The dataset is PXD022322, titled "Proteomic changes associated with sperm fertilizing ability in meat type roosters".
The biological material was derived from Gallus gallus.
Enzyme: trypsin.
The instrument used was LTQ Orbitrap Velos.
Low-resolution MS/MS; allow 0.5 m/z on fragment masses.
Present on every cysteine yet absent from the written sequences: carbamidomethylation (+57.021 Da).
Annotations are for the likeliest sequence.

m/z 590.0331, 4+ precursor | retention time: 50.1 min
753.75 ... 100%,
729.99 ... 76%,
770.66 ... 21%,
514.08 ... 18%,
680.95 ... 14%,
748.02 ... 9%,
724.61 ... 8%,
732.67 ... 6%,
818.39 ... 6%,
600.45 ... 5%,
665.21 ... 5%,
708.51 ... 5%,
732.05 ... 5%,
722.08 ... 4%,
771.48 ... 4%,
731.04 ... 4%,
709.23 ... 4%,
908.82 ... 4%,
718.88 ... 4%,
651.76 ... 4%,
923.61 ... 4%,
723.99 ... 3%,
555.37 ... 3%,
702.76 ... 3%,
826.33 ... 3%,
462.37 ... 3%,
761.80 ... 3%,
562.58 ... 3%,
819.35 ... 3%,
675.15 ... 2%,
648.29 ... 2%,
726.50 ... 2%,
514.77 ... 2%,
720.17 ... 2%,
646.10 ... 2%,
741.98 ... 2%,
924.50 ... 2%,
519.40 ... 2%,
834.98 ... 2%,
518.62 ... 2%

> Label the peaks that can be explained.
923.61	y(7)
770.66	y(12)++
514.08	y(12)+++
680.95	y(16)+++
729.99	y(17)+++ +M[+15.9949]
753.75	y(18)+++ +A
818.39	b(7)
819.35	b(7) isotope
924.50	y(7) isotope

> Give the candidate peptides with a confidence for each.
VAM[+15.9949]SHFEPNEYINYEKLEK 99%

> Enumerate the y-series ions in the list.
y7, y12, y16, y17 and y18.